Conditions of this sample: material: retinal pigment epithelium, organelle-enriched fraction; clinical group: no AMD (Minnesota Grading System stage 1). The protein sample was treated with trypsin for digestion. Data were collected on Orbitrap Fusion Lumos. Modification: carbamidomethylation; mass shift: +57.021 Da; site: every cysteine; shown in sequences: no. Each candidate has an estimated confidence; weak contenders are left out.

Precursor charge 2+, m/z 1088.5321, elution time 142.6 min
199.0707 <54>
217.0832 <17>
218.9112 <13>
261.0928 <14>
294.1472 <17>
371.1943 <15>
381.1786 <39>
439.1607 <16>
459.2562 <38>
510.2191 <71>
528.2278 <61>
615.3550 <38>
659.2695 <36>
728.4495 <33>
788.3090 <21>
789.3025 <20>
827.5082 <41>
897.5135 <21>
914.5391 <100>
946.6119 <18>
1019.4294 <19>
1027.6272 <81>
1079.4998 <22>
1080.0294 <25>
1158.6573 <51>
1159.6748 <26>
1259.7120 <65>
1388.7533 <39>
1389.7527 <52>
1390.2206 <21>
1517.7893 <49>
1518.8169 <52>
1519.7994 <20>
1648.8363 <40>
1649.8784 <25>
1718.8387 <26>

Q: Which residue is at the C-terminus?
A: Lysine (K).

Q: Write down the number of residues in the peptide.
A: 19 amino acid residues.

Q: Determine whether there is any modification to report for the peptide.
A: Yes, as follows: cyclisation to pyroglutamate on the N-terminus.

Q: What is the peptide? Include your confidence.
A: {"[-17.0265]-QSLSEMEETMLSVLRPSQK": "99%"}

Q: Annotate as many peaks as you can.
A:
459.2562	y4
615.3550	y5 +R
827.5082	y7 +VL
914.5391	y8 +S
1027.6272	y9 +L
1158.6573	y10 +M
1259.7120	y11 +T
1388.7533	y12 +E
1517.7893	y13 +E
1648.8363	y14 +M
199.0707	b2 +[-17.0265]-QS
528.2278	b5 +LSE
659.2695	b6 +M
788.3090	b7 +E
897.5135	y8-17
294.1472	b3-18
381.1786	b4-18
510.2191	b5-18
217.0832	internal-SE
1389.7527	y12 iso1

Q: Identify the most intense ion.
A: The peak at m/z 914.5391 is the ion y8, which here means the last 8 residues (SVLRPSQK), charge 1+.

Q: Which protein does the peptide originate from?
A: Bridge-like lipid transfer protein family member 1 (BLTP1, Q2LD37), residues 678 to 696.

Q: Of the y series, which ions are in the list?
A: y4, y5, y7, y8, y9, y10, y11, y12, y13 and y14.

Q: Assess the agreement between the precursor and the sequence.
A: With a calculated m/z of 1088.5349, the error comes to -2.5 ppm.